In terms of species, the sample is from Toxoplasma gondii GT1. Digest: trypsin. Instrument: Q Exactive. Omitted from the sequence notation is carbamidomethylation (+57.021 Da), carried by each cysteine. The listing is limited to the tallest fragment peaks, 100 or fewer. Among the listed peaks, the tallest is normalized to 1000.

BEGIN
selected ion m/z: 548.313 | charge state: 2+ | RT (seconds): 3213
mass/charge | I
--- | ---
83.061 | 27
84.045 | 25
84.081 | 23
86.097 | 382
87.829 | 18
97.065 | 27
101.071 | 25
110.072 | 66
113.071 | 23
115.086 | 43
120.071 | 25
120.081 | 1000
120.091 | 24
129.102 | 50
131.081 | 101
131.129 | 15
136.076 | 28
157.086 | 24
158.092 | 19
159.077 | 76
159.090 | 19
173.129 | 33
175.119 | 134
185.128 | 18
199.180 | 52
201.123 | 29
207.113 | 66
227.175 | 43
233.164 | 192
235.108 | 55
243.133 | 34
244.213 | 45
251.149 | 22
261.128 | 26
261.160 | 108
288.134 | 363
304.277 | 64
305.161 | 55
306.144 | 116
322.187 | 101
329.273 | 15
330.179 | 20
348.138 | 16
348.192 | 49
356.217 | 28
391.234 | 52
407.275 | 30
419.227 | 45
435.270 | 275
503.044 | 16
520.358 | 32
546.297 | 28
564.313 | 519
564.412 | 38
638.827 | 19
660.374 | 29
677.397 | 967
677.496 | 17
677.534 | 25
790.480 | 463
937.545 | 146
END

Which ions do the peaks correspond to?
* 84.045 = E-H2O immonium
* 86.097 = L/I immonium
* 120.081 = F immonium
* 131.081 = a2
* 158.092 = y1-NH3
* 159.077 = b2
* 175.119 = y1
* 199.180 = LL-CO internal
* 207.113 = SF-CO internal
* 227.175 = LL internal
* 233.164 = FL-CO internal
* 235.108 = SF internal
* 243.133 = LE internal
* 261.160 = FL internal
* 288.134 = b3-H2O
* 305.161 = y2-NH3
* 306.144 = b3
* 322.187 = y2
* 330.179 = SFL-H2O internal
* 348.192 = SFL internal
* 356.217 = LLE internal
* 391.234 = a4
* 419.227 = b4
* 435.270 = y3
* 546.297 = y4-H2O
* 564.313 = y4
* 660.374 = y5-NH3
* 677.397 = y5
* 790.480 = y6
* 937.545 = y7

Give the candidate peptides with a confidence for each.
  ASFLLELFR (99%)

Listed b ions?
b2, b3 and b4.

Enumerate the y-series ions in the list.
y1, y2, y3, y4, y5, y6 and y7.